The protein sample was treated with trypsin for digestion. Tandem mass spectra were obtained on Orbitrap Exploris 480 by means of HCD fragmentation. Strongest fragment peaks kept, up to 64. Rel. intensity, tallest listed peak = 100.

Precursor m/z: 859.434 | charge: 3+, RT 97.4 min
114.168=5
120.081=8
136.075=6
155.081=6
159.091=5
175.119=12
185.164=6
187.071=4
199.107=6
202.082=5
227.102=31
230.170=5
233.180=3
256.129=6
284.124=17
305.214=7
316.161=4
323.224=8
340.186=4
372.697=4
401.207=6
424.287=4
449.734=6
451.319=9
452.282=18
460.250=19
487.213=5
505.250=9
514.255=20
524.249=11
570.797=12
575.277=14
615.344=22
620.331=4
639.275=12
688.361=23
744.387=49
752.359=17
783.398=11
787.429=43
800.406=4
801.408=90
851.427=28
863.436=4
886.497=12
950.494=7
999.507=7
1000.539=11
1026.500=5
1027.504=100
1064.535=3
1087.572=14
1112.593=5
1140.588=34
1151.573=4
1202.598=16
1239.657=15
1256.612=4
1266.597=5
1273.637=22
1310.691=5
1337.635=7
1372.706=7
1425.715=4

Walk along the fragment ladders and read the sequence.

For precursor m/z 859.434 and charge 3+: neutral mass 2575.280 Da.

y ladder as read from the C-terminus, with water plus a proton (19.018) as the base:
y1 175.119: +156.101 = R
y? 524.249: +349.130 = a gap that may be W + Y (this step gives no order)
y? 639.275: +115.026 = D
y? 752.359: +113.084 = L/I
y? 851.427: +99.068 = V
y? 950.494: +99.067 = V
y? 1064.535: +114.041 = N
y? 1151.573: +87.038 = S
y? 1266.597: +115.024 = D
y? 1337.635: +71.038 = A
Going from the last y ion to the whole peptide (MH+): 1238.65 = residues not identified by this step

b ions, from the N-terminus, starting at a proton (1.007):
b1 452.282: +451.275 = F with the terminal +304.21
b2 615.344: +163.062 = Y
b3 744.387: +129.043 = E
b4 801.408: +57.021 = G
b6 1027.504: +226.096 = a gap that may be E + P (this step gives no order)
b7 1140.588: +113.084 = L/I
b8 1239.657: +99.069 = V
b9 1310.691: +71.034 = A
b10 1425.715: +115.024 = D

From these steps alone: [TMTpro]-FYEG[gap 226.096]LVADSNVVLD[gap 349.130]R. Each L may be isoleucine.

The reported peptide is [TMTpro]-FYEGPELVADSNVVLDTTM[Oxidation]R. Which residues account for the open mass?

226.096 Da is PE, whose residues add up to 226.095.
349.130 Da is TTM[Oxidation], whose residues add up to 349.131.
Total: 2575.280 Da calculated, 2575.280 Da from the precursor.

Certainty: high
Annotated peaks: 120.081 is immonium F, 136.075 is immonium Y, 155.081 is internal GP, 175.119 is y1, 187.071 is internal EG, 199.107 is internal PE-CO, 202.082 is internal SN, 227.102 is internal PE, 284.124 is internal EGP, 305.214 is intact tag, 340.186 is internal PEL, 424.287 is a1, 452.282 is b1, 460.250 is y4-CH4SO, 524.249 is y4, 575.277 is y5-CH4SO, 615.344 is b2, 639.275 is y5, 688.361 is y6-CH4SO, 744.387 is b3, 752.359 is y6, 783.398 is b4-H2O, 787.429 is y7-CH4SO, 801.408 is b4, 851.427 is y7, 886.497 is y8-CH4SO, 950.494 is y8, 999.507 is a6, 1000.539 is y9-CH4SO, 1027.504 is b6, 1064.535 is y9, 1087.572 is y10-CH4SO, 1112.593 is a7, 1140.588 is b7, 1151.573 is y10, 1202.598 is y11-CH4SO, 1239.657 is b8, 1266.597 is y11, 1273.637 is y12-CH4SO, 1310.691 is b9, 1337.635 is y12, 1372.706 is y13-CH4SO, 1425.715 is b10